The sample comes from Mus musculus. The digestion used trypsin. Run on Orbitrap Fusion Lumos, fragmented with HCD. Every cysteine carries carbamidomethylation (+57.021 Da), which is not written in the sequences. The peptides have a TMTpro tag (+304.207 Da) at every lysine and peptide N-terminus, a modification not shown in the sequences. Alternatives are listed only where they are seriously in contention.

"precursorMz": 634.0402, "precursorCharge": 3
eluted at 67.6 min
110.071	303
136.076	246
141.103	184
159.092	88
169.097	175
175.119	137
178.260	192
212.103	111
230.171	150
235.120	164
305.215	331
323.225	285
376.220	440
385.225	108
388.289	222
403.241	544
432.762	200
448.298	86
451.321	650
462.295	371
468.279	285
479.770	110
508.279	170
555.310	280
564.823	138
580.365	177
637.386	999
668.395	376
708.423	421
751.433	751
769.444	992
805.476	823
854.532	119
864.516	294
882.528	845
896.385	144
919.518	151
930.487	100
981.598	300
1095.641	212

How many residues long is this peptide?
Number of residues: 12.

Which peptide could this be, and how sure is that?
YSLTLVNPAGEK
Match confidence: 0.99

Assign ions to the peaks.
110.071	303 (unassigned)
136.076	246 (Y immonium)
141.103	184 (PA-CO internal)
159.092	88 (unassigned)
169.097	175 (PA internal)
175.119	137 (unassigned)
178.260	192 (unassigned)
212.103	111 (NP internal)
230.171	150 (unassigned)
235.120	164 (unassigned)
305.215	331 (tag ion)
323.225	285 (unassigned)
376.220	440 (unassigned)
385.225	108 (unassigned)
388.289	222 (unassigned)
403.241	544 (y5++)
432.762	200 (unassigned)
448.298	86 (unassigned)
451.321	650 (y1)
462.295	371 (unassigned)
468.279	285 (b1)
479.770	110 (unassigned)
508.279	170 (unassigned)
555.310	280 (b2)
564.823	138 (unassigned)
580.365	177 (y2)
637.386	999 (y3)
668.395	376 (b3)
708.423	421 (y4)
751.433	751 (b4-H2O)
769.444	992 (b4)
805.476	823 (y5)
854.532	119 (a5)
864.516	294 (b5-H2O)
882.528	845 (b5)
896.385	144 (unassigned)
919.518	151 (y6)
930.487	100 (unassigned)
981.598	300 (b6)
1095.641	212 (b7)